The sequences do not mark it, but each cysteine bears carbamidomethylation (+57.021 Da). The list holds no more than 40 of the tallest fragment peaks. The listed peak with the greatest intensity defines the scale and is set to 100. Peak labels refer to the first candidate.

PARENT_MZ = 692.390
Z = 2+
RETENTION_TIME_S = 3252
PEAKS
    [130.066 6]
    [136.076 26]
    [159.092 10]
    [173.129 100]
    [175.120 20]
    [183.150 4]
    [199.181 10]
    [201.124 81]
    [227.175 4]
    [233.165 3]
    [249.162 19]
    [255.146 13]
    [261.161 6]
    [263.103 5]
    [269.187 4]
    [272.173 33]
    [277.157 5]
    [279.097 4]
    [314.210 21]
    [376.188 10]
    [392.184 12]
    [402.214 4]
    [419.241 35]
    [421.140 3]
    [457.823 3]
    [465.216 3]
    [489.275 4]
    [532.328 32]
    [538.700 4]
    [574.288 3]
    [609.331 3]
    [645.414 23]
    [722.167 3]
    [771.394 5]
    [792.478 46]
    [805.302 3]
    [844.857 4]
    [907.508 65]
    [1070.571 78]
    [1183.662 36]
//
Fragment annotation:
  175.120 y1+ +R
  272.173 y2+ +P
  419.241 y3+ +F
  532.328 y4+ +L
  645.414 y5+ +L
  792.478 y6+ +F
  907.508 y7+ +D
  1070.571 y8+ +Y
  1183.662 y9+ +L
  201.124 b2+ +SL
  314.210 b3+ +L
  255.146 y2-NH3+
  402.214 y3-NH3+
  574.288 b5-H2O+
  173.129 a2+
  199.181 int(LL-CO)
  227.175 int(LL)
  233.165 int(FL-CO)
  249.162 int(LY-CO)
  261.161 int(FL)
  263.103 int(DF)
  277.157 int(LY)
  279.097 int(YD)
  376.188 int(DFL)
  392.184 int(LYD)
  489.275 int(DFLL)
  136.076 imm Y
Putative peptide: SLLYDFLLFPR [almost certain]
Modified residues: none | Chemical formula: C69H102N14O16 | Theoretical neutral mass: 1382.7598 Da | Intensity explained: 93% | Termini: one end was not made by the enzyme | Stretches of unproven order: S1-L2

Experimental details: Sample origin: Homo sapiens. Sample conditions: material: lens fiber cells; extract: urea-insoluble fraction. Digestion was done with trypsin. The fragmentation method was HCD, and the measurements were made on Q Exactive.